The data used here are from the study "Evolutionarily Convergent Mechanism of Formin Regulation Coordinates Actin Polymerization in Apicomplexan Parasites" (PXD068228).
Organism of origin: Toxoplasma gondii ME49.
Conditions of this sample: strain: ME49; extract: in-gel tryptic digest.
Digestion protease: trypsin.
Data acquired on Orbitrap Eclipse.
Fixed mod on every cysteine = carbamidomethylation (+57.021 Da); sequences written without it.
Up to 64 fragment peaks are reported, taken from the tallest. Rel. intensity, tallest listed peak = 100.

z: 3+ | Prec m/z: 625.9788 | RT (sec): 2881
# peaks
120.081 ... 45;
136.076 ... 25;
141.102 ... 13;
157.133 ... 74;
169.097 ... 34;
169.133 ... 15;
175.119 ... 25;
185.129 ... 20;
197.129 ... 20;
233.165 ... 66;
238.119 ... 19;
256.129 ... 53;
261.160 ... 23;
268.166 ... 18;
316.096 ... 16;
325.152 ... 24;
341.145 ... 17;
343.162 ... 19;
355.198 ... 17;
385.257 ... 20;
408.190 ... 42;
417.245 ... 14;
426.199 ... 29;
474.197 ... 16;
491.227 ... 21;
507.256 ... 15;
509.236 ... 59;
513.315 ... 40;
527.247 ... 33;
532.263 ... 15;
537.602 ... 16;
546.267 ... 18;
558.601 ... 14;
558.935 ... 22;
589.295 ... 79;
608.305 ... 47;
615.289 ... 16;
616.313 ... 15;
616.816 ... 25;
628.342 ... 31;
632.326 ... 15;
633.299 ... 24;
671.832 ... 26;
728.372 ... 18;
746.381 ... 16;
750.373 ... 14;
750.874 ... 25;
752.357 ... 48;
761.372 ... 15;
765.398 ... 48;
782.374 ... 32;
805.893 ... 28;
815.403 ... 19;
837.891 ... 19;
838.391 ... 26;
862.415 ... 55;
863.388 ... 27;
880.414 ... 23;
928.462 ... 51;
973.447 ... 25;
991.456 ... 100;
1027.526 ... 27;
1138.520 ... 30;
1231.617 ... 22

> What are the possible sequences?
AIQGM[Oxidation]QGFVYHDQPLR
Certainty: 99%
Competing matches: -

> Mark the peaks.
175.119 is y1 +R | 385.257 is y3 +PL | 513.315 is y4 +Q | 628.342 is y5 +D | 765.398 is y6 +H | 928.462 is y7 +Y | 1027.526 is y8 +V | 1231.617 is y10 +GF | 616.313 is y10++ | 782.374 is y13++ +GM[Oxidation]Q | 185.129 is b2 +AI | 671.832 is y11-NH3++ | 750.373 is y13-CH4SO++ | 837.891 is y14-NH3++ | 157.133 is a2 | 341.145 is internal DQP | 120.081 is imm(F) | 136.076 is imm(Y) | 750.874 is y13-CH4SO++ isotope | 838.391 is y14-NH3++ isotope